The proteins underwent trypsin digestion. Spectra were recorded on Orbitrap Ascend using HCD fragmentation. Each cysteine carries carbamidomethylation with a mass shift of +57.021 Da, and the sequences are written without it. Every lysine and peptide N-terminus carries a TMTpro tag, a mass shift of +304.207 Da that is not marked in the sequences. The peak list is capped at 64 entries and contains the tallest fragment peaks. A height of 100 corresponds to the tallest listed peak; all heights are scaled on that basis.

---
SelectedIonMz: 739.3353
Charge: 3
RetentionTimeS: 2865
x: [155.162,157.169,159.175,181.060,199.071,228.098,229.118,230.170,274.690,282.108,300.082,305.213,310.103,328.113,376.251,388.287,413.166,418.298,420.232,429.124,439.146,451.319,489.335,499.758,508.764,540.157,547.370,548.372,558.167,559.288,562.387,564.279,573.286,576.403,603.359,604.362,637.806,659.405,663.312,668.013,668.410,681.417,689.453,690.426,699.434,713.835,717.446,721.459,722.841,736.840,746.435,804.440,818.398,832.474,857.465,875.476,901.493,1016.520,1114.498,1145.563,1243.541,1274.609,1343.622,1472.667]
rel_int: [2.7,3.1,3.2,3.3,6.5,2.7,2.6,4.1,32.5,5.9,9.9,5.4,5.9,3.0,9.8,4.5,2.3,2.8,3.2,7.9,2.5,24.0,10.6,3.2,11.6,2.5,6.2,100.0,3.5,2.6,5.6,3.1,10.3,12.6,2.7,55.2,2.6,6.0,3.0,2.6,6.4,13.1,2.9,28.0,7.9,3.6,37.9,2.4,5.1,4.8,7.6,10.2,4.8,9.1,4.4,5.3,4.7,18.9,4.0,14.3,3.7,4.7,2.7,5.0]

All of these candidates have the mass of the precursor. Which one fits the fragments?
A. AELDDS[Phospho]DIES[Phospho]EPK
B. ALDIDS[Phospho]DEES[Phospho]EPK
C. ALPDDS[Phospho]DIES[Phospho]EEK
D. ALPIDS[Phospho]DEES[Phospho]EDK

B, namely ALDIDS[Phospho]DEES[Phospho]EPK. Totals of matched b and y ions: 5 for A, 10 for B, 3 for C and 3 for D.

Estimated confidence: firm
Matched peaks: LD internal 229.118, y2++ 274.690, tag ion 305.213, b1 376.251, y1 451.319, b2 489.335, y2 548.372, b3 604.362, y3-H2O 659.405, a4 689.453, b4-H2O 699.434, b4 717.446, y4-H3PO4 746.435, b5 832.474, y5-H3PO4 875.476, b6-H3PO4 901.493, b7-H3PO4 1016.520, b7 1114.498, b8-H3PO4 1145.563, b8 1243.541, b9-H3PO4 1274.609